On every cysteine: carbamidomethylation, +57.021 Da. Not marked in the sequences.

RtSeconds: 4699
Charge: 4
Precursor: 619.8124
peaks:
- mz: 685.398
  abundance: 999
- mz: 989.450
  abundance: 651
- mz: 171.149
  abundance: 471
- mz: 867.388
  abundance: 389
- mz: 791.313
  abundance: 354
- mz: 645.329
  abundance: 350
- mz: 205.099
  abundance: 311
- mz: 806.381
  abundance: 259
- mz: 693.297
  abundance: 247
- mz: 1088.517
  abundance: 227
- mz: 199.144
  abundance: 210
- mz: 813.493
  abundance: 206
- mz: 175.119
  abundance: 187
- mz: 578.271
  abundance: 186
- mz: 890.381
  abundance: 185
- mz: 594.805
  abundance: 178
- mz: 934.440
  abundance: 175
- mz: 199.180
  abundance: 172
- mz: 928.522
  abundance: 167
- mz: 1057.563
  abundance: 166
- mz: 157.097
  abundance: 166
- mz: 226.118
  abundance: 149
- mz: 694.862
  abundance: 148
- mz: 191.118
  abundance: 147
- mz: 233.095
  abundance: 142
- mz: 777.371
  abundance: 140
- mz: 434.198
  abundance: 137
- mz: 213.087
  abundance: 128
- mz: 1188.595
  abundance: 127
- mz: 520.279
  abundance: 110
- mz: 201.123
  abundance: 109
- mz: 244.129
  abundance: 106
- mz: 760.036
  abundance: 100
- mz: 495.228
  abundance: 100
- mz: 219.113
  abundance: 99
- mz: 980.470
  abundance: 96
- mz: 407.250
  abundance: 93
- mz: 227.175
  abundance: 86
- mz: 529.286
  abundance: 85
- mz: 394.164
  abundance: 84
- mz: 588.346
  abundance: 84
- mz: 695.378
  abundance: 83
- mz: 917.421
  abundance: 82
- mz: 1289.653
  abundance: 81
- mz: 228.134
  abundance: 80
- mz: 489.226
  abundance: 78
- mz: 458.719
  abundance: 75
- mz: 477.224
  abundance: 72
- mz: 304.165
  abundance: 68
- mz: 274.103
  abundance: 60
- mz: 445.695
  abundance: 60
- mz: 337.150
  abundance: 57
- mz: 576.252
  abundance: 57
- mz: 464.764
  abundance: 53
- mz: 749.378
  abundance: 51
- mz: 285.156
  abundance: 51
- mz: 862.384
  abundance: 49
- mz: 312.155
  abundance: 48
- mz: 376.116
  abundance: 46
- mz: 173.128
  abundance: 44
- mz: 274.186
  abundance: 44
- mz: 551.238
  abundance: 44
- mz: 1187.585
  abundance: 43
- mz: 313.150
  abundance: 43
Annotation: 175.119 is y1 +R, 274.186 is y2 +V, 588.346 is y5 +SQV, 685.398 is y6 +P, 813.493 is y7 +K, 407.250 is y7^2, 928.522 is y8 +D, 464.764 is y8^2, 1057.563 is y9 +E, 529.286 is y9^2, 1188.595 is y10 +M, 594.805 is y10^2, 1289.653 is y11 +T, 645.329 is y11^2, 694.862 is y12^2 +V, 760.036 is y19^3, 199.144 is b2 +VV, 777.371 is b6, 989.450 is b8 +PD, 495.228 is b8^2, 1088.517 is b9 +V, 1187.585 is b10 +V, 520.279 is y9-H2O^2, 171.149 is a2, 749.378 is a6, 173.128 is int. VT-CO, 201.123 is int. VT, 205.099 is int. TM-CO, 213.087 is int. PD, 228.134 is int. QV, 233.095 is int. TM, 244.129 is int. DK, 312.155 is int. PDV, 313.150 is int. PSQ, 376.116 is int. MED
Peptide candidates:
* VVFRDCPDVVTMEDKPSQVVR (secure)
Modifications: only the fixed ones | Calculated monoisotopic mass: 2475.2250 Da | Precursor mass error: -1.8 ppm | Matched intensity: 62% | Bond coverage: 13 of 20 | From protein: Phosphate acyltransferase (plsX, Q5LQJ6) | Residues: 70-90 | Precursor neutral mass: 2475.220 Da | Residues the ladder does not order: F3-C6, P7-D8, S17-V19

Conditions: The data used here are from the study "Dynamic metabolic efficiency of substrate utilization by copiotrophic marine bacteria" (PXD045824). The study covers Alteromonas macleodii and Ruegeria pomeroyi DSS-3. Recorded for this sample: strain: DSS-3; material: cells; medium: glucose + acetate. The protease here was trypsin. Measured on Orbitrap Fusion.